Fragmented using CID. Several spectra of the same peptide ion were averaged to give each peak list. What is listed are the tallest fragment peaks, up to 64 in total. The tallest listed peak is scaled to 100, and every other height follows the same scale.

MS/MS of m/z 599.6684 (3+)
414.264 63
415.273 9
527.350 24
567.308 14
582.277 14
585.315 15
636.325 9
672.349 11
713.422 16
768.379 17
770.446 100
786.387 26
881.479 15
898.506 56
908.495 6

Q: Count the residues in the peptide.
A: 17 residues.

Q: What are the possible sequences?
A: VSSPTISNIQGWLPGLK, 0.99

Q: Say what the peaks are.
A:
y4	414.264
y5	527.350
y6	713.422
y7	770.446
y8	898.506
b6	585.315
b7	672.349
b8	786.387
b6-H2O	567.308
b8-H2O	768.379
y4 M+1	415.273